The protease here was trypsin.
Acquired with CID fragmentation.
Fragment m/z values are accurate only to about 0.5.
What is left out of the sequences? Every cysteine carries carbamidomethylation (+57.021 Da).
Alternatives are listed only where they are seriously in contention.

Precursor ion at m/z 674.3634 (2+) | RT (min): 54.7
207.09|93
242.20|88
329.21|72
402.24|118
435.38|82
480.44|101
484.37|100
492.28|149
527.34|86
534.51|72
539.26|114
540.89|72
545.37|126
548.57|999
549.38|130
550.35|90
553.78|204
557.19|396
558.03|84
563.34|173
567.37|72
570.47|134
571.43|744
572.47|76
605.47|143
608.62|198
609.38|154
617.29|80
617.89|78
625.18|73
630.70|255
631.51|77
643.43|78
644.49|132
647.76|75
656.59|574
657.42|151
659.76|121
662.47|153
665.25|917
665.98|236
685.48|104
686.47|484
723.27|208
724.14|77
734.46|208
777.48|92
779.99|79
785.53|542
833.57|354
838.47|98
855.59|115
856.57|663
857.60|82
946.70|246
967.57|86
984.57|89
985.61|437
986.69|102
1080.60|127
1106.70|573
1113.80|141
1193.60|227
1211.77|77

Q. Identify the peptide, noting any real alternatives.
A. IQCIVEAEHLK(+8) (confident, 99%)

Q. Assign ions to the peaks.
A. 242.20 = b2, 402.24 = b3, 534.51 = y4, 540.89 = b9^2+, 605.47 = y5, 617.89 = y10^2+, 665.25 = p-H2O^2+, 734.46 = y6, 833.57 = y7, 946.70 = y8, 1080.60 = b9, 1106.70 = y9, 1193.60 = b10

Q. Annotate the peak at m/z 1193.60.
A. The peak at m/z 1193.60 is b10: the first 10 residues (IQCIVEAEHL), charge 1+.

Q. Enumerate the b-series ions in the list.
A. b2, b3, b9 and b10.

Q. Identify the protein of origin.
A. Guanylate kinase (gmk, P65219), residues 180 to 190.